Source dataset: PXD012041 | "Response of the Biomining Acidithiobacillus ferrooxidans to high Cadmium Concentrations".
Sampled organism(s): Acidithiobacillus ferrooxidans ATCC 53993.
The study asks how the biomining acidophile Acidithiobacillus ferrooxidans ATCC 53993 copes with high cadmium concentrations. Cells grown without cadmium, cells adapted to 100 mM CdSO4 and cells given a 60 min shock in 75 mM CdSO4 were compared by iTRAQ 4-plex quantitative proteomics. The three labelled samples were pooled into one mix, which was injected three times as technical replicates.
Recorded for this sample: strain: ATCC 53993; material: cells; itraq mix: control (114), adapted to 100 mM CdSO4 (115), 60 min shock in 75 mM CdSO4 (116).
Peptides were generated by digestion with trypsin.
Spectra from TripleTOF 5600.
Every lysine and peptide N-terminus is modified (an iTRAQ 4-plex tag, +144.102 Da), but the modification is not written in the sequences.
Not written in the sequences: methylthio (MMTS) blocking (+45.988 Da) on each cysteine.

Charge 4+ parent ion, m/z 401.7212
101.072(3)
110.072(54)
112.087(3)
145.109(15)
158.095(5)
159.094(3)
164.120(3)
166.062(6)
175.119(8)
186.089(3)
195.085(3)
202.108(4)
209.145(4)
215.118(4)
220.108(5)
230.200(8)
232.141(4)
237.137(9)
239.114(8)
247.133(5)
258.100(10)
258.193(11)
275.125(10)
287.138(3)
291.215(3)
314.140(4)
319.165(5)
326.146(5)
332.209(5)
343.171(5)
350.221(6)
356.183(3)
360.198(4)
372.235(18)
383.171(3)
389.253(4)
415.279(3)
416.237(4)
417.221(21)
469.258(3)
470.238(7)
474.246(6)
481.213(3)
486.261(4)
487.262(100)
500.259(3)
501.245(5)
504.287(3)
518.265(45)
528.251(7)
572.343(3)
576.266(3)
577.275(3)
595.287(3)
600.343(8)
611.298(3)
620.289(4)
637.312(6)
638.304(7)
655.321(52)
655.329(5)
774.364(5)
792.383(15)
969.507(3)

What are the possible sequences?
LNDILVHHTGQGR
Confidence: 99%

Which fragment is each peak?
m/z 175.12: y1+
m/z 232.14: y2+
m/z 360.20: y3+
m/z 417.22: y4+
m/z 518.27: y5+
m/z 655.33: y6+
m/z 792.38: y7+
m/z 258.19: b1+
m/z 372.24: b2+
m/z 487.26: b3+
m/z 600.34: b4+
m/z 158.10: y1-NH3+
m/z 343.17: y3-NH3+
m/z 500.26: y5-H2O+
m/z 501.25: y5-NH3+
m/z 637.31: y6-H2O+
m/z 638.30: y6-NH3+
m/z 319.17: y6-H2O++
m/z 774.36: y7-H2O+
m/z 469.26: b3-H2O+
m/z 470.24: b3-NH3+
m/z 230.20: a1+
m/z 239.11: internal-HT
m/z 275.13: internal-HH
m/z 101.07: imm. Q
m/z 110.07: imm. H
m/z 112.09: imm. R-NH3
m/z 145.11: tag ion

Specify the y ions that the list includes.
y1, y2, y3, y4, y5, y6 and y7.

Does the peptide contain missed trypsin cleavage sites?
Count: 0.

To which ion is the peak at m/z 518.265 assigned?
The signal at m/z 518.265 corresponds to y5+, namely the last 5 residues (TGQGR), charge 1+.